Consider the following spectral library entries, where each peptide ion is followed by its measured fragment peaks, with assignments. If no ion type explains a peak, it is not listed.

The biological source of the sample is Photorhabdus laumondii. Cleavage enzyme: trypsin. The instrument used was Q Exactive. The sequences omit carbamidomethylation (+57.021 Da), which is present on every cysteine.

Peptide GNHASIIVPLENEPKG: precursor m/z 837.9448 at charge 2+
185.165 [16] <IV-CO internal>, 209.104 [14] <HA internal>, 213.160 [11] <IV internal>,
226.155 [22] <PK internal>, 291.120 [29] <b3-H2O>, 292.102 [12] <b3-NH3>,
301.187 [49] <y3>, 309.131 [61] <b3>, 352.173 [12] <a4>,
363.141 [11] <b4-NH3>, 380.168 [55] <b4>, 449.187 [11] <b5-H2O>,
467.200 [29] <b5>, 544.273 [14] <y5>, 552.288 [8] <a6>,
562.274 [31] <b6-H2O>, 580.284 [30] <b6>, 583.273 [29] <PLENE internal>,
673.315 [8] <y6>, 693.369 [34] <b7>, 752.413 [17] <y14²⁺>,
775.415 [10] <b8-NH3>, 792.437 [39] <b8>, 828.940 [9] <precursor-H2O²⁺>,
829.437 [17] <precursor-NH3²⁺>, 883.453 [100] <y8>, 982.522 [38] <y9>,
1095.606 [45] <y10>, 1208.689 [17] <y11>, 1295.723 [52] <y12>,
1366.760 [27] <y13>, 1374.706 [11] <b13>
ID confidence: 0.99

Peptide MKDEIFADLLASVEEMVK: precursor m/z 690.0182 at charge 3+
147.113 [12] <y1>, 159.113 [7] <SV-CO internal>, 187.108 [9] <SV internal>,
201.124 [7] <DL-CO internal>, 229.118 [7] <DL internal>, 245.076 [7] <DE internal>,
246.181 [9] <y2>, 334.140 [11] <FAD internal>, 358.161 [11] <DEI internal>,
377.223 [11] <y3>, 445.193 [9] <SVEE internal>, 475.718 [15] <b8²⁺>,
506.267 [13] <y4>, 617.296 [15] <b5>, 635.308 [31] <y5>,
734.375 [22] <y6>, 764.363 [9] <b6>, 821.407 [76] <y7>,
835.397 [7] <b7>, 874.433 [9] <y8-H2O>, 892.445 [100] <y8>,
950.428 [65] <b8>, 1005.530 [30] <y9>, 1063.514 [49] <b9>
ID confidence: 0.99